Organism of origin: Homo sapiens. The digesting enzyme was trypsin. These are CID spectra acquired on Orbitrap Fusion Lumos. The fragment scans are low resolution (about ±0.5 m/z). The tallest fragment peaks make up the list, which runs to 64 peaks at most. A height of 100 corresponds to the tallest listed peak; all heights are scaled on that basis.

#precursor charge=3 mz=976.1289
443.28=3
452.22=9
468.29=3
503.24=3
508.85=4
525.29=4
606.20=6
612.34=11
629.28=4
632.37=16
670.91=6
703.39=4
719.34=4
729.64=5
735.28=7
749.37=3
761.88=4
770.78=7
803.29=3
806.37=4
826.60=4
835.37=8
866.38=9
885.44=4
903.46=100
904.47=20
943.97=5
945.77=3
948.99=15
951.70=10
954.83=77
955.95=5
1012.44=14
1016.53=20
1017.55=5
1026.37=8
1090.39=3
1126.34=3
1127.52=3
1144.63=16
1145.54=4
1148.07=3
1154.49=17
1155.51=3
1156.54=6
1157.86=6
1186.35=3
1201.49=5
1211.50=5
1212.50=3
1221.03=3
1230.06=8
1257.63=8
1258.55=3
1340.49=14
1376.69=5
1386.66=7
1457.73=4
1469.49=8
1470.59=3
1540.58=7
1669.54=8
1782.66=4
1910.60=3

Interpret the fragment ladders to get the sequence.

Precursor at m/z 976.1289 and 3+, hence neutral mass 2925.365 Da.

The y ions, taken from the C-terminus, build up from water plus a proton (19.018):
y? 468.29: +449.27 = residues left unassigned
y? 525.29: +57.00 = G
y? 612.34: +87.05 = S
y? 749.37: +137.03 = H
y? 806.37: +57.00 = G
y? 903.46: +97.09 = P
y? 1016.53: +113.07 = L/I
y? 1144.63: +128.10 = Q
y? 1257.63: +113.00 = L/I
y? 1386.66: +129.03 = E
y? 1457.73: +71.07 = A
Between the last y ion and the whole peptide (MH+): 1468.64 = residues left unassigned

We read the b series from the N-terminus, starting from a proton (1.007):
b2 503.24: +502.23 = a gap consistent with C(+57.02) + L/I, or S + W, after taking off the terminal +229.16
b3 632.37: +129.13 = E
b4 719.34: +86.97 = S
b5 866.38: +147.04 = possibly F, or M(+15.99)
b6 1026.37: +159.99 = C(+57.02)
b7 1154.49: +128.12 = Q
b8 1211.50: +57.01 = G
b9 1340.49: +128.99 = E
b10 1469.49: +129.00 = E
b11 1540.58: +71.09 = A
b12 1669.54: +128.96 = E
b13 1782.66: +113.12 = L/I

Together the steps give [502.23]ES[147.04]C[Carbamidomethyl]QGEEAELQLPGHSG[449.27], with each open stretch written as its mass. Read L as L or I.

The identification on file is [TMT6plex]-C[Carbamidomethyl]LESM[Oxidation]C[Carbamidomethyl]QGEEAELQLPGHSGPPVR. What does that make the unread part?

[TMT6plex]-C[Carbamidomethyl]L weighs 502.278, for the gap of 502.23.
M[Oxidation] weighs 147.035, for the gap of 147.04.
PPVR weighs 449.275, for the gap of 449.27.
Peptide mass: 2925.362 Da (calculated).

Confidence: confident
Matched peaks: 452.22: y9++ | 468.29: y4 | 503.24: b2 | 508.85: y10++ | 525.29: y5 | 612.34: y6 | 629.28: y12++ | 632.37: b3 | 719.34: b4 | 729.64: y14++ | 749.37: y7 | 806.37: y8 | 835.37: b12++ | 866.38: b5 | 885.44: y9-H2O | 903.46: y9 | 904.47: y9 isotope | 1012.44: b15++ | 1016.53: y10 | 1017.55: y10 isotope | 1026.37: b6 | 1127.52: y11-NH3 | 1144.63: y11 | 1145.54: y11 isotope | 1148.07: y21++ | 1154.49: b7 | 1155.51: b7 isotope | 1201.49: b19++ | 1211.50: b8 | 1221.03: b20-H2O++ | 1230.06: b20++ | 1257.63: y12 | 1258.55: y12 isotope | 1340.49: b9 | 1376.69: b23++ | 1386.66: y13 | 1457.73: y14 | 1469.49: b10 | 1470.59: b10 isotope | 1540.58: b11 | 1669.54: b12 | 1782.66: b13